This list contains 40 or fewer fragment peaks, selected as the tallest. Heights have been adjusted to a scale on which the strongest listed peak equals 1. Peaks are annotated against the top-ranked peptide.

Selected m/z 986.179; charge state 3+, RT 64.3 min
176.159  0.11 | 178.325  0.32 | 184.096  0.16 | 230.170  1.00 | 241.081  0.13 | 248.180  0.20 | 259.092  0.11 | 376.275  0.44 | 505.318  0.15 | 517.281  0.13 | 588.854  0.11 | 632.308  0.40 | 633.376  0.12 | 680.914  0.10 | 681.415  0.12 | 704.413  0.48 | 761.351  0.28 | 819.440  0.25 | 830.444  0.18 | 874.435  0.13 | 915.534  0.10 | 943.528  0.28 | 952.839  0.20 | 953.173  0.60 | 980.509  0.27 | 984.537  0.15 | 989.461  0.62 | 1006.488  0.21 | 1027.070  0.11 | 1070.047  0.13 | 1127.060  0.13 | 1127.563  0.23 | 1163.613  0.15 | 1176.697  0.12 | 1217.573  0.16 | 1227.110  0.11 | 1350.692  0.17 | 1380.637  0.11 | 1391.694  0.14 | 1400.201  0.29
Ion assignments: 230.17 (whole tag); 376.28 (y1); 505.32 (y2); 517.28 (b3); 588.85 (y6²⁺); 632.31 (b4); 633.38 (y3); 680.91 (y8²⁺); 681.42 (y8²⁺ isotope); 704.41 (y4); 761.35 (b5); 819.44 (y5); 874.44 (b6); 980.51 (prec-NH3³⁺); 984.54 (y12²⁺); 989.46 (b7); 1127.06 (b15²⁺); 1127.56 (b15²⁺ isotope); 1176.70 (y6); 1217.57 (b8); 1380.64 (b9)
Top hit: (+229.16)-GTEDELDK(+100.02)YSEALK(+229.16)DAQEK(+229.16) - probable
Monoisotopic mass: 2955.5169 Da
Intensity explained: 60%
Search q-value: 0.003
Measured neutral mass: 2955.515 Da
Stretches of unproven order: G1-E3, S10-E11, A12-L13

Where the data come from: Source species: Mus musculus. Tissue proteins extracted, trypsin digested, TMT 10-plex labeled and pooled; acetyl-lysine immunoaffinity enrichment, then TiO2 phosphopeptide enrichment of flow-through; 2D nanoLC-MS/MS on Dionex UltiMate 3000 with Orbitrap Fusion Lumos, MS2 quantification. The sample: strain: C57BL/6J; material: quadriceps muscle; extract: TiO2 phosphopeptide enrichment (acetyl-lysine flow-through); sex: female; mixed groups: young, aged, aged + Corylin, pooled reference. The proteins had been digested by trypsin. Tandem mass spectra were obtained on Orbitrap Fusion Lumos.